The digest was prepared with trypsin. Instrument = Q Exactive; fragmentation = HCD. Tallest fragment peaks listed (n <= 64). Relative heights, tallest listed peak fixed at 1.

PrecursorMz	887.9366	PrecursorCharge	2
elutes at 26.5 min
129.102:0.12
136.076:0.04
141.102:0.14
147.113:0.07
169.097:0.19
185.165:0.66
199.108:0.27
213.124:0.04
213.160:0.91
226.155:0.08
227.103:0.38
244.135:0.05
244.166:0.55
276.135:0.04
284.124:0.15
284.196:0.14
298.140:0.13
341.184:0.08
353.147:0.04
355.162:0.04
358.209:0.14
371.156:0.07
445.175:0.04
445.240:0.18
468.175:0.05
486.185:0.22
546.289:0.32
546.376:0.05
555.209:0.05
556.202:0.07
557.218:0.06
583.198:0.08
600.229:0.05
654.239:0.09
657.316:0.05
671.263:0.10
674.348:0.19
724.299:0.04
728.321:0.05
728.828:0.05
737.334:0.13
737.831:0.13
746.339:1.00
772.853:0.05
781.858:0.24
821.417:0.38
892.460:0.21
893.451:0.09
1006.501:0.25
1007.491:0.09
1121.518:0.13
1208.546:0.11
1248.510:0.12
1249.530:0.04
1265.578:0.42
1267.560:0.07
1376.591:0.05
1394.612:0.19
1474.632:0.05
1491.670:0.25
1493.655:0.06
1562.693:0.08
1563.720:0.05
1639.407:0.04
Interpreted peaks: 147.113: y1 | 244.166: y2 | 358.209: y3 | 445.240: y4 | 546.289: y5 | 674.348: y6 | 821.417: y7 | 892.460: y8 | 1006.501: y9 | 1121.518: y10 | 1208.546: y11 | 1265.578: y12 | 1394.612: y13 | 1491.670: y14 | 746.339: y14²⁺ | 1562.693: y15 | 781.858: y15²⁺ | 213.160: b2 | 284.196: b3 | 129.102: y1-H2O | 226.155: y2-H2O | 341.184: y3-NH3 | 657.316: y6-NH3 | 1474.632: y14-NH3 | 737.334: y14-H2O²⁺ | 737.831: y14-NH3²⁺ | 772.853: y15-H2O²⁺ | 185.165: a2 | 141.102: int. AP-CO | 169.097: int. AP | 199.108: int. PE-CO | 227.103: int. PE | 276.135: int. FQ | 284.124: int. PEG | 298.140: int. APE | 355.162: int. APEG | 371.156: int. PEGS | 486.185: int. PEGSD | 600.229: int. PEGSDN
Candidate: IVAPEGSDNAFQTSNPK
Probability correct: 99%
Modifications: none | Neutral mass: 1773.859 Da | Order taken from the database: I1-V2